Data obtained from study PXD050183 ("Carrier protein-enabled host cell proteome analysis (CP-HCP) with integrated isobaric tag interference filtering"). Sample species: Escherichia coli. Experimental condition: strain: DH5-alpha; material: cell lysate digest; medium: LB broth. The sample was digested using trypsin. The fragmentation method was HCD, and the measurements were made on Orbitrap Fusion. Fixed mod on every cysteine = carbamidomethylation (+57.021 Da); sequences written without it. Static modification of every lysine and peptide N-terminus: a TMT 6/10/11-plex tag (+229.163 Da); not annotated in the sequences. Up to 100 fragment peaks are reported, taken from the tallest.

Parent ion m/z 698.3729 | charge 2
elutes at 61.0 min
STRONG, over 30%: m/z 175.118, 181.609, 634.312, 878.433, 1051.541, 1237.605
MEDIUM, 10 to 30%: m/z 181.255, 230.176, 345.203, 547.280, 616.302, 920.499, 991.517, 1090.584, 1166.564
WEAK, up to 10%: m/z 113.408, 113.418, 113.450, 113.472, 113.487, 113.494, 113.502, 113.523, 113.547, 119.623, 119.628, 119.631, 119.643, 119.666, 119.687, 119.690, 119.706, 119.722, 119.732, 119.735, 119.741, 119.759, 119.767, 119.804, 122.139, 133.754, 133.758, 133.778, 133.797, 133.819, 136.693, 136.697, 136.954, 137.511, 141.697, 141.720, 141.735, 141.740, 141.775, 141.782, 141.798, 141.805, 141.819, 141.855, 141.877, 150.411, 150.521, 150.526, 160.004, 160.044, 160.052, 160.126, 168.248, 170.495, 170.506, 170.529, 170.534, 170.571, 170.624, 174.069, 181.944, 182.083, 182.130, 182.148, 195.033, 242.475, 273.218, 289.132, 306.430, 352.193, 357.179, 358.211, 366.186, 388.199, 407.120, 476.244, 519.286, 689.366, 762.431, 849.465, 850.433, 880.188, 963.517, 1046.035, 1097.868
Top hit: DMASPFIVMR
Confidence: almost certain, 99%
Modified residues: only the fixed ones
Theoretical neutral mass: 1394.7253 Da
Precursor mass error: +4.2 ppm
Intensity explained: 36%
Cleavages seen: 8 of 9
Precursor neutral mass: 1394.731 Da
Specificity: one end was not made by the enzyme
Residues whose order the peaks leave open: P5-F6
Peak annotations: 175.118 (y1), 289.132 (y2-NH3), 345.203 (b1), 388.199 (y3-NH3), 476.244 (b2), 519.286 (a3), 547.280 (b3), 616.302 (b4-H2O), 634.312 (b4), 689.366 (parent-H2O²⁺), 762.431 (y6), 849.465 (y7), 850.433 (a6), 878.433 (b6), 920.499 (y8), 963.517 (a7), 991.517 (b7), 1051.541 (y9), 1090.584 (b8)